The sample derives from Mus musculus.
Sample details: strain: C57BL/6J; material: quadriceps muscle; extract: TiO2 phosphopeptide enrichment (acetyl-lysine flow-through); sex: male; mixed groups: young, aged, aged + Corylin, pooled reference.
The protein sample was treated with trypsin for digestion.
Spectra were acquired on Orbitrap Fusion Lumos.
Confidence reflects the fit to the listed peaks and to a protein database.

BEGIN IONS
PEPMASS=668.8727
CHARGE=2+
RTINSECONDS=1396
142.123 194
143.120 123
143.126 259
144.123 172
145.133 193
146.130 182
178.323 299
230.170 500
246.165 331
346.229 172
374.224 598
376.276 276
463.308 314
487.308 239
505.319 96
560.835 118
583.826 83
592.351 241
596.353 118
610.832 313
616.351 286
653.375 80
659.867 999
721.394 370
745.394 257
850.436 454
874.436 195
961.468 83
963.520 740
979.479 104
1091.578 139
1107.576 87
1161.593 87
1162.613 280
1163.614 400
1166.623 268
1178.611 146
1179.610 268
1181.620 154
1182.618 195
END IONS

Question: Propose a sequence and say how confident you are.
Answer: (tmt)-GSIESEEK(tmt), 0.85 / (tmt)-GSIEESEK(tmt), 0.10

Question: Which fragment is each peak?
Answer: 230.170 tag ion, 346.229 a2, 374.224 b2, 376.276 y1, 487.308 b3, 505.319 y2, 616.351 b4, 659.867 precursor-H2O^2+, 721.394 y4, 850.436 y5, 961.468 b7, 963.520 y6

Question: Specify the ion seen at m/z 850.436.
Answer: The annotation at m/z 850.436 is y5, which stands for the last 5 residues (ESEEK), charge 1+.

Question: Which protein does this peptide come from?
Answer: Arginyl-tRNA--protein transferase 1 (Ate1, Q9Z2A5), residues 148 to 155.

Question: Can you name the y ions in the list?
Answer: y1, y2, y4, y5 and y6.

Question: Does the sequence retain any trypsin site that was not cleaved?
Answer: None.